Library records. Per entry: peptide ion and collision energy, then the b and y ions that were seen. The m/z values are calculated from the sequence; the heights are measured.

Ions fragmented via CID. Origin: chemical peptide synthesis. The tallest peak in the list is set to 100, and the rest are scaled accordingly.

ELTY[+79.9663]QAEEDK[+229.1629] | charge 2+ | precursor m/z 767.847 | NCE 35
344.182	2	b3
376.276	41	y1
474.745	9	y6++
491.303	53	y2
587.211	6	b4
596.260	12	y7++
620.345	66	y3
646.784	36	y8++
703.326	12	y9++
715.270	13	b5
749.388	100	y4
786.307	8	b6
820.425	69	y5
915.350	12	b7
948.484	38	y6
1044.392	15	b8
1159.419	13	b9
1191.513	10	y7
1292.561	3	y8

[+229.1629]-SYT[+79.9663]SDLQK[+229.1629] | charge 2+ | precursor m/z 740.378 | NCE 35
317.202	3	b1
376.276	14	y1
480.266	12	b2
504.334	13	y2
582.281	1	y7++
617.418	78	y3
661.280	11	b3
732.445	10	y4
819.477	100	y5
863.339	42	b5
976.423	10	b6
1000.491	3	y6
1104.481	9	b7
1163.555	3	y7

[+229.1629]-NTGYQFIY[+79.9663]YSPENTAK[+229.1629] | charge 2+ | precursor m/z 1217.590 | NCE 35
344.213	4	b1
376.276	18	y1
445.261	10	b2
447.313	9	y2
502.282	12	b3
548.361	11	y3
662.403	28	y4
665.346	28	b4
747.858	1	y10++
791.446	5	y5
793.404	62	b5
888.499	100	y6
940.473	65	b6
975.531	68	y7
1053.557	96	b7
1138.594	59	y8
1296.586	39	b8
1381.624	64	y9
1459.650	38	b9
1494.708	24	y10
1546.682	10	b10
1641.776	35	y11
1643.734	5	b11
1769.835	1	y12
1772.777	12	b12
1886.820	6	b13
1932.898	5	y13
1987.868	1	b14
1989.920	8	y14

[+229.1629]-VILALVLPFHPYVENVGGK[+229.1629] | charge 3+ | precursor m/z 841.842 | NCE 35
295.197	4	y4++
329.239	6	b1
376.276	23	y1
433.297	8	y2
442.323	8	b2
490.319	32	y3
547.806	2	y8++
555.407	11	b3
589.387	15	y4
596.332	17	y9++
626.444	46	b4
664.862	12	y10++
666.934	35	b10++
703.430	18	y5
715.460	4	b11++
738.396	10	y11++
739.528	87	b5
786.922	30	y12++
796.992	22	b12++
832.473	19	y6
846.526	2	b13++
892.998	5	y14++
911.047	18	b14++
931.541	16	y7
949.541	9	y15++
951.680	77	b7
968.069	24	b15++
985.059	6	y16++
1017.603	31	b16++
1041.601	12	y17++
1046.114	4	b17++
1048.733	3	b8
1074.625	7	b18++
1094.604	11	y8
1098.143	18	y18++
1191.657	100	y9
1195.802	13	b9
1328.716	2	y10
1332.860	7	b10
1572.837	5	y12

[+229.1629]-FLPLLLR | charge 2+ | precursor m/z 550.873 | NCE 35
175.119	22	y1
288.203	3	y2
377.239	44	b1
401.287	2	y3
490.323	59	b2
514.371	1	y4
587.375	4	b3
611.424	61	y5
700.460	71	b4
724.508	41	y6
813.544	100	b5
926.628	45	b6

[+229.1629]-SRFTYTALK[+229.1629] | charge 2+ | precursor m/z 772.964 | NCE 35
317.202	7	b1
331.226	3	y4++
376.276	100	y1
412.758	3	y5++
463.281	1	y6++
473.303	30	b2
489.360	42	y2
493.269	2	b6++
528.787	13	b7++
560.397	38	y3
585.329	10	b8++
614.866	9	y8++
620.372	9	b3
661.445	41	y4
721.419	8	b4
824.508	28	y5
884.483	11	b5
925.556	38	y6
985.530	14	b6
1056.568	32	b7
1072.624	71	y7
1169.652	80	b8
1228.725	4	y8

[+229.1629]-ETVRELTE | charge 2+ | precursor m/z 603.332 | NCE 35
249.108	32	y2
358.219	51	b4++
359.213	50	b1
362.192	1	y3
422.740	78	b5++
460.260	26	b2
479.282	60	b6++
491.235	5	y4
529.806	100	b7++
559.329	59	b3
647.336	14	y5
715.430	7	b4
746.404	20	y6
844.473	3	b5
847.452	70	y7
957.557	9	b6
1058.604	2	b7

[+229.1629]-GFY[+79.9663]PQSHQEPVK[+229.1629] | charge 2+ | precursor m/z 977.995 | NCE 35
287.192	3	b1
376.276	50	y1
434.260	17	b2
475.344	6	y2
563.750	11	b7++
572.397	100	y3
591.327	3	y8++
627.779	5	b8++
639.854	6	y9++
677.290	54	b3
692.300	9	b9++
701.440	22	y4
740.827	3	b10++
761.369	5	y10++
774.343	4	b4
790.361	8	b11++
829.498	24	y5
834.903	6	y11++
902.401	23	b5
966.557	12	y6
989.433	2	b6
1053.589	17	y7
1126.492	12	b7
1181.648	2	y8
1254.551	27	b8
1278.700	55	y9
1383.593	74	b9
1480.646	2	b10
1521.730	6	y10
1579.714	28	b11
1668.798	4	y11

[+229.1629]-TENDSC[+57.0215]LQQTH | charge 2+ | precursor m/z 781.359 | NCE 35
257.124	21	y2
313.666	2	y5++
331.218	5	b1
385.183	11	y3
437.198	1	y7++
460.260	22	b2
513.242	7	y4
551.733	3	y9++
574.303	10	b3
626.326	12	y5
689.330	100	b4
873.388	49	y7
936.393	52	b6
988.415	4	y8
1049.477	53	b7
1102.458	7	y9
1177.536	69	b8
1231.501	3	y10
1305.594	58	b9
1406.642	60	b10

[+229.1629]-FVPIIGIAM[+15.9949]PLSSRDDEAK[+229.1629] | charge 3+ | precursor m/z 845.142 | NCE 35
376.276	12	y1
377.239	38	b1
447.313	12	y2
476.307	62	b2
576.355	38	y3
673.859	25	y10++
686.444	12	b4
691.382	12	y4
799.528	12	b5
856.549	12	b6
979.535	12	b16++
1029.559	100	y17++
1079.574	25	b18++

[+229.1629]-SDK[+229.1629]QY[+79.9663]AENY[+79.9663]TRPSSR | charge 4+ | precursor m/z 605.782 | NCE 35
175.119	3	y1
223.622	2	y4++
262.151	3	y2
301.672	7	y5++
316.143	1	y7+++
317.202	4	b1
349.183	2	y3
352.196	12	y6++
354.157	1	y8+++
395.247	13	b3++
432.229	45	b2
446.236	44	y4
459.276	14	b4++
473.711	8	y7++
501.860	1	y11+++
530.732	30	y8++
544.547	3	y12+++
595.253	5	y9++
616.310	13	b6++
630.772	28	y10++
658.964	35	b11+++
663.633	100	y13+++
680.831	46	b7++
691.315	6	b12+++
701.975	9	y14+++
703.385	4	y6
720.325	5	b13+++
737.853	29	b8++
749.336	31	b14+++
752.287	6	y11++
816.316	1	y12++
859.367	10	b9++
909.891	1	b10++
917.546	2	b4
946.414	2	y7
1060.457	1	y8

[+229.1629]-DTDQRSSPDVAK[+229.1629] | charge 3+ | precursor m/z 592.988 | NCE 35
345.197	4	b1
376.276	7	y1
379.734	1	y5++
423.219	5	b5++
446.245	3	b2
447.313	6	y2
466.735	2	b6++
510.251	3	b7++
544.817	3	y8++
546.381	35	y3
558.778	3	b8++
561.272	100	b3
608.846	83	y9++
616.291	34	b9++
661.408	3	y4
665.825	2	b10++
689.330	2	b4
701.344	2	b11++
716.883	8	y11++
758.461	6	y5
845.493	3	y6
932.525	4	y7